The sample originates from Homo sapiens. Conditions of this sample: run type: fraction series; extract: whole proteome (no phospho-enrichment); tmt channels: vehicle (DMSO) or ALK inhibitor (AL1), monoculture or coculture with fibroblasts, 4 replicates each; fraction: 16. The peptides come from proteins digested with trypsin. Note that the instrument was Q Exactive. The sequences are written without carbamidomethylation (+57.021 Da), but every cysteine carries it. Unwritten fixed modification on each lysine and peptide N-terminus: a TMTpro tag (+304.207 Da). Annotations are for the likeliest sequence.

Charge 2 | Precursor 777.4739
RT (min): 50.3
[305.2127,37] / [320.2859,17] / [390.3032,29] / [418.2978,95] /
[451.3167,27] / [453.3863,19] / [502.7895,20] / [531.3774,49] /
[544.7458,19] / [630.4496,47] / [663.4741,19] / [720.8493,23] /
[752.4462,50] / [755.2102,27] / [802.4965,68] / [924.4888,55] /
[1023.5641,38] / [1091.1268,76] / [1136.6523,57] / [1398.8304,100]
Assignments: 451.3167: y1 | 752.4462: y4 | 924.4888: y6 | 1023.5641: y7 | 1136.6523: y8 | 418.2978: b1 | 531.3774: b2 | 630.4496: b3 | 802.4965: b5 | 390.3032: a1 | 305.2127: tag ion
Best candidate: IIVGDATEK
ID confidence: 99%
Runners-up: none
Modifications: only the fixed ones
Calculated monoisotopic mass: 1552.9322 Da
Precursor mass error: +0.7 ppm
Matched intensity: 63%
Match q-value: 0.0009
Precursor neutral mass: 1552.933 Da
Residues whose order the peaks leave open: G4-D5, A6-E8